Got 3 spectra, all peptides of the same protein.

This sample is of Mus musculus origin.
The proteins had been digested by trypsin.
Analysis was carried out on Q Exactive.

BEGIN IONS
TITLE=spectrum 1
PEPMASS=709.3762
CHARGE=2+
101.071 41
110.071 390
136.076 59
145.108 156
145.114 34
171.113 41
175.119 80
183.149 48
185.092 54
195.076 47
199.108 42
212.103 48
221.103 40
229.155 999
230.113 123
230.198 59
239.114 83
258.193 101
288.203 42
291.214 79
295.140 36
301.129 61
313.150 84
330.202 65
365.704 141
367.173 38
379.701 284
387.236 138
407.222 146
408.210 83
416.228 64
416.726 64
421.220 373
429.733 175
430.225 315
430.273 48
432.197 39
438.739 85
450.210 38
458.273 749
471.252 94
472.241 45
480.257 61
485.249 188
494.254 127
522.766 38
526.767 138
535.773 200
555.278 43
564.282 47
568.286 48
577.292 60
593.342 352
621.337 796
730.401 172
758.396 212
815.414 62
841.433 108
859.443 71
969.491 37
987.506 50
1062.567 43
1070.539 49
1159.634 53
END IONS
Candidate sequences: {"[iTRAQ4plex]-LEAYHTQTTPL": "99%"}
Peak assignments:
y2	229.155
y3	330.202
b1	258.193
b2	387.236
b3	458.273
b4	621.337
b5	758.396
b5++	379.701
b6	859.443
b6++	430.225
b7	987.506
b7++	494.254
b6-H2O	841.433
b6-H2O++	421.220
b7-H2O	969.491
b7-H2O++	485.249
b8-H2O	1070.539
b8-H2O++	535.773
a1	230.198
a4	593.342
a5	730.401
int. TP-CO	171.113
int. TP	199.108
int. TQ-H2O	212.103
int. HT-H2O	221.103
int. TQ	230.113
int. HT	239.114
int. YH	301.129
int. HTQ	367.173
imm Q	101.071
imm H	110.071
imm Y	136.076
cleaved tag	145.108

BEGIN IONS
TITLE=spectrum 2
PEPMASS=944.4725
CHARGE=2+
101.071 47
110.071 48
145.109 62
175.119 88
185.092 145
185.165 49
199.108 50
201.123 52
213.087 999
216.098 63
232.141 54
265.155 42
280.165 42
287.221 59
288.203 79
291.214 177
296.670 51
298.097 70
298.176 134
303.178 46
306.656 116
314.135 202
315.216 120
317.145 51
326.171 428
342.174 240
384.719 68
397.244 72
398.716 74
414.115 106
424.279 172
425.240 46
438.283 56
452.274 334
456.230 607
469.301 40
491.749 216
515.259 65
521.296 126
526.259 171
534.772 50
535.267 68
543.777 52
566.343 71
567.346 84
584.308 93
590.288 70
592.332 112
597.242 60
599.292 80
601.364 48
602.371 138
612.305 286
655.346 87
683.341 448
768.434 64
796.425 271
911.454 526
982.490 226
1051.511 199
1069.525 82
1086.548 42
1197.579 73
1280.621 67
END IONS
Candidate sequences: {"[iTRAQ4plex]-GIHC[Carbamidomethyl]AIDASQTPDIVF": "99%"}
Peak assignments:
y2	265.155
b2	315.216
b3	452.274
b4	612.305
b5	683.341
b6	796.425
b7	911.454
b8	982.490
b8++	491.749
b9	1069.525
b9++	535.267
b10	1197.579
b10++	599.292
b9-H2O	1051.511
b9-H2O++	526.259
b10-H2O++	590.288
b11-H2O	1280.621
a2	287.221
a3	424.279
a4	584.308
a5	655.346
a6	768.434
int. TPD	314.135
int. SQT	317.145
int. PDI	326.171
int. PDIV	425.240
imm Q	101.071
imm H	110.071
cleaved tag	145.109

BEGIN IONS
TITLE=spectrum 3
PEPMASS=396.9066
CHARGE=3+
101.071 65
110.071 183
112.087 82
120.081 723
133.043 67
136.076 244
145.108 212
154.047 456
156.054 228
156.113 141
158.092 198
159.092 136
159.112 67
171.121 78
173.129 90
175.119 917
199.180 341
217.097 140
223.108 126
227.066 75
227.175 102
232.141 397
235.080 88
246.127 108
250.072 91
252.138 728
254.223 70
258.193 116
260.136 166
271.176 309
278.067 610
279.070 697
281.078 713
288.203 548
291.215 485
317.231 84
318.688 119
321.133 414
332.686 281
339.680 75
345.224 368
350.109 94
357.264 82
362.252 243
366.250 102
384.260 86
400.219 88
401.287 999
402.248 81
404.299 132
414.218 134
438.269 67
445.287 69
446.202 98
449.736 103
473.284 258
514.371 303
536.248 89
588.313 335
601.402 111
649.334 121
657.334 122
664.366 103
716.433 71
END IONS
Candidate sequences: {"[iTRAQ4plex]-SIQDSLLIR": "99%"}
Peak assignments:
y1	175.119
y2	288.203
y3	401.287
y4	514.371
y5	601.402
y6	716.433
b1	232.141
b2	345.224
b3	473.284
b4	588.313
y1-NH3	158.092
y2-NH3	271.176
y3-NH3	384.260
b5-H2O	657.334
a2	317.231
a3	445.287
imm Q	101.071
imm R-NH3	112.087
cleaved tag	145.108

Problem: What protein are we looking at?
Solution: Adenylate kinase 2, mitochondrial (Ak2, Q9WTP6).

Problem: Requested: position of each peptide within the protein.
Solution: SIQDSLLIR (129-137), LEAYHTQTTPL (187-197), GIHCAIDASQTPDIVF (205-220).

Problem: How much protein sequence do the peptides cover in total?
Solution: 36/239 residues (15%).